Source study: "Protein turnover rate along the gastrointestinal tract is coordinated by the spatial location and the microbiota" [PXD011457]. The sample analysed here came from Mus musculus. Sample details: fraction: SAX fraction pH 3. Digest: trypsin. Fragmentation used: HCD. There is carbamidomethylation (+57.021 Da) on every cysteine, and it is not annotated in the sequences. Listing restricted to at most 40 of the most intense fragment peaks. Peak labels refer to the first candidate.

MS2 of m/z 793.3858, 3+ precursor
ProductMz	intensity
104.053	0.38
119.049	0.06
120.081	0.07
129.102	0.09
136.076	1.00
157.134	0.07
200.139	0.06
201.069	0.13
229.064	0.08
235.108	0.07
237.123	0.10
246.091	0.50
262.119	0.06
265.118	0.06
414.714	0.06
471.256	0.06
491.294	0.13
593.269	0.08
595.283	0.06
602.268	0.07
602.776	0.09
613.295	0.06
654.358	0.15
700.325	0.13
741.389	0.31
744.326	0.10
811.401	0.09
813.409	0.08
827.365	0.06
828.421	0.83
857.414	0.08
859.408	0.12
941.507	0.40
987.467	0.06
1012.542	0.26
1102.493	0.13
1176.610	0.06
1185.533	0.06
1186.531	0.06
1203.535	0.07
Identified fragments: 104.053 [immonium M], 129.102 [y(1)-H2O], 136.076 [immonium Y], 229.064 [b(2)-NH3], 235.108 [int(YA)], 237.123 [int(TY-CO)], 246.091 [b(2)], 265.118 [int(TY)], 414.714 [y(7)++], 471.256 [y(8)++], 491.294 [y(4)], 593.269 [b(10)-H2O++], 602.268 [b(10)++], 654.358 [y(5)], 741.389 [y(6)], 811.401 [y(7)-NH3], 828.421 [y(7)], 859.408 [b(7)], 941.507 [y(8)], 987.467 [b(8)], 1012.542 [y(9)], 1102.493 [b(9)], 1185.533 [b(10)-H2O], 1186.531 [b(10)-H2O isotope], 1203.535 [b(10)]
Plausible peptides:
#1 MNISRQEQDTYALSSYTRSK (0.99)
Mods: none
Monoisotopic mass: 2377.1332 Da
Matched intensity: 82%
Order not fixed by the main ion series: M1-N2, I3-E7, T17-K20